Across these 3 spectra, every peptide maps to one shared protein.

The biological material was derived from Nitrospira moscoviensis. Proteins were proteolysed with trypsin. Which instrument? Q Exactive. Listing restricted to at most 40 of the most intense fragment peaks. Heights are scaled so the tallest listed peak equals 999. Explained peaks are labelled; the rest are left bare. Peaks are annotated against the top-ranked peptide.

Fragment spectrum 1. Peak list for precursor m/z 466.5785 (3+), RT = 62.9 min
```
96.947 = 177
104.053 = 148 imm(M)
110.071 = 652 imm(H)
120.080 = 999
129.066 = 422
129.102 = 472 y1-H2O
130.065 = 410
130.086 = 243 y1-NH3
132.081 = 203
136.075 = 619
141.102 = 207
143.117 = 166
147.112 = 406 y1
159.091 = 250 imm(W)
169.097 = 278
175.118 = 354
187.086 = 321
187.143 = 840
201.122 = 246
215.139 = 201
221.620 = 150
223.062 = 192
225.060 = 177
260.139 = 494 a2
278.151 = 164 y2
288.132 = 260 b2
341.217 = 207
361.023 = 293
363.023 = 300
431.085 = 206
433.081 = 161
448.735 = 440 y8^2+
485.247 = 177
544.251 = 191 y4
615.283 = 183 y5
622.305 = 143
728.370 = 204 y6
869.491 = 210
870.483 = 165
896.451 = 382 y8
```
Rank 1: TWTIPALAHEMK
Confidence: 0.99

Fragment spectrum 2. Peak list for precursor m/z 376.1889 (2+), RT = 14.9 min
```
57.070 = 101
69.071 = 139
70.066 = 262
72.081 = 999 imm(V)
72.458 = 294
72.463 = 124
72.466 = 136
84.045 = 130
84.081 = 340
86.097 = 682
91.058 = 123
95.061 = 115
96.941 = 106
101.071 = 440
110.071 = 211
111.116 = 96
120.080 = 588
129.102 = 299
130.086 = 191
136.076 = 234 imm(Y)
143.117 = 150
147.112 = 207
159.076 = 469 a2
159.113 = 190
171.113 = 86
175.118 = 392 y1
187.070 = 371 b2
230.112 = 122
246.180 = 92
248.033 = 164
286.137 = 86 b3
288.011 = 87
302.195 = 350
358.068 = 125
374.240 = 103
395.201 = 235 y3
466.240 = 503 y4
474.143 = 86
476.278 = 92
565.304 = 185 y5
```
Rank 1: DAVAGYR
Confidence: 0.98

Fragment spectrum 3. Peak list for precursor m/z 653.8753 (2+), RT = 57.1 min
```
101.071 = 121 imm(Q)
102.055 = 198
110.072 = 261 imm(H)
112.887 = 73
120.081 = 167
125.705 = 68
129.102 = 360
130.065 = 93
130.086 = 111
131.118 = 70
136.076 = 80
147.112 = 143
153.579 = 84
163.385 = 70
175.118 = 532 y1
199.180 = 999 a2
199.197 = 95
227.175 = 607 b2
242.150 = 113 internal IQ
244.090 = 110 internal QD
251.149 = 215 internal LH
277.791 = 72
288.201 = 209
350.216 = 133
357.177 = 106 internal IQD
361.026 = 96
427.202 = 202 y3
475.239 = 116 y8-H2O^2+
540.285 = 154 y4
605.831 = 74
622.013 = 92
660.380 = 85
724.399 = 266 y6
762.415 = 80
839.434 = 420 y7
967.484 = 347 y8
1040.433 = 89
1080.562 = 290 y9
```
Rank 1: LIIQDALLHDR
Confidence: 0.99

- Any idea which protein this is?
  O-methyltransferase, family 2:Generic methyltransferase (NITMOv2_1322, A0A0K2G9Y2).

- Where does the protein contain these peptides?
  DAVAGYR (13-19), TWTIPALAHEMK (40-51), LIIQDALLHDR (261-271).

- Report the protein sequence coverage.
  covered=30; length=355 residues; coverage=8%